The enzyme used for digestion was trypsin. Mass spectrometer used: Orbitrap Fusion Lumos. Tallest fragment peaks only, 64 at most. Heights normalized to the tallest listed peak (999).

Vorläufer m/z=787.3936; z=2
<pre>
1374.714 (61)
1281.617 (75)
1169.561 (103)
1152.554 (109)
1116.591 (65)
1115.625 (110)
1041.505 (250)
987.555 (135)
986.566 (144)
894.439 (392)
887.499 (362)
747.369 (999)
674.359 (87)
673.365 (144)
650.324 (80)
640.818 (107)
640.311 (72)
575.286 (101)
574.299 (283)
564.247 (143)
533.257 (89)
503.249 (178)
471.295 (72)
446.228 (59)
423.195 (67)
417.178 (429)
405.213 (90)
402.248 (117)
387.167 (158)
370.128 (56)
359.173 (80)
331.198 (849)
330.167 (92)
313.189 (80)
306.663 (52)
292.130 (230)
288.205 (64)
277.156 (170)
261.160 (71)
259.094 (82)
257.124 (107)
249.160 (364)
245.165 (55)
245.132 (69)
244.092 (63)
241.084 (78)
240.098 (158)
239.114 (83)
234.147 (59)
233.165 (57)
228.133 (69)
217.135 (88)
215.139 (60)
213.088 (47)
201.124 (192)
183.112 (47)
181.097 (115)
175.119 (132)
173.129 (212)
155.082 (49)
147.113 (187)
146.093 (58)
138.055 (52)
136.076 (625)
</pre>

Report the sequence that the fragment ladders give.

For the precursor at m/z 787.3936 in charge state 2+, the neutral mass is 1572.773 Da.

y ladder, read from the C-terminal end, beginning with water plus a proton (19.018):
y1 147.113: +128.095 = K
y2 234.147: +87.034 = S
y3 331.198: +97.051 = P
y4 446.228: +115.030 = D
y5 503.249: +57.021 = G
y6 650.324: +147.075 = F
y7 747.369: +97.045 = P
y8 894.439: +147.070 = F
y9 1041.505: +147.066 = F
y10 1169.561: +128.056 = Q
From the last y ion to the whole peptide (MH+): 404.22 = an unassigned stretch

b series, read from the N-terminus, beginning at a proton (1.007):
b2 277.156: +276.149 = perhaps L/I + Y (order unknown)
b3 405.213: +128.057 = Q

These steps get as far as [276.149 Da]QQFFPFGDPSK, leaving the gaps open.

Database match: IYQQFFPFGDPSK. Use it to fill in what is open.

276.149: IY, 276.147 by calculation
Calculated mass 1572.761 Da; observed 1572.773 Da.

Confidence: confident, 99%
Fragment matches: 136.08 is immonium Y, 147.11 is y1, 213.09 is internal DP, 217.14 is internal FP-CO, 234.15 is y2, 245.13 is internal FP, 249.16 is a2, 257.12 is internal QQ, 277.16 is b2, 292.13 is internal YQ, 313.19 is y3-H2O, 331.20 is y3, 405.21 is b3, 417.18 is internal PFGD, 446.23 is y4, 503.25 is y5, 640.31 is y11-H2O++, 640.82 is y11-H2O++ M+1, 650.32 is y6, 747.37 is y7, 894.44 is y8, 1041.51 is y9, 1152.55 is y10-NH3, 1169.56 is y10